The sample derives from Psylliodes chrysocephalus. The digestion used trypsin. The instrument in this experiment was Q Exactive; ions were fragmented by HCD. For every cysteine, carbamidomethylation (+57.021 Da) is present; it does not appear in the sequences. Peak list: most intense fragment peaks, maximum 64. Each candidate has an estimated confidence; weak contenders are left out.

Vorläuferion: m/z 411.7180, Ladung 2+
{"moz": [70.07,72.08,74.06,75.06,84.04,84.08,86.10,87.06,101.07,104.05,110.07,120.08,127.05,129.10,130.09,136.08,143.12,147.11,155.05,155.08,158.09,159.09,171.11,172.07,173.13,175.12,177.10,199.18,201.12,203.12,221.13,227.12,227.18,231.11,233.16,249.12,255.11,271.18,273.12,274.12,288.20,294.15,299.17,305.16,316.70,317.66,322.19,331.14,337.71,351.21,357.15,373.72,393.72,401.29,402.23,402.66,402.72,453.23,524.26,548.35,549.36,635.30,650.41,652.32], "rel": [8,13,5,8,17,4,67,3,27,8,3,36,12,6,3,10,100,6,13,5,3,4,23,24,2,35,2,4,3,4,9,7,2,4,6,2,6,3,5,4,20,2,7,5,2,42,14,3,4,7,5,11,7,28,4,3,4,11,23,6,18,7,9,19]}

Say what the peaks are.
175.12 (y1 +R), 322.19 (y2 +F), 453.23 (y3 +M), 524.26 (y4 +A), 652.32 (y5 +Q), 171.11 (b2 +GI), 299.17 (b3 +Q), 158.09 (y1-NH3), 305.16 (y2-NH3), 635.30 (y5-NH3), 143.12 (a2), 271.18 (a3), 331.14 (internal QAM), 84.04 (Q-NH3 immonium), 86.10 (L/I immonium), 101.07 (Q immonium), 104.05 (M immonium), 120.08 (F immonium)

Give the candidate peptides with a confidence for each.
GIQAMFR
Probability correct: 0.99

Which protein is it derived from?
Armadillo repeat-containing protein 6 (PSYICH_LOCUS8215, A0A9P0CWU3), residues 146 to 152.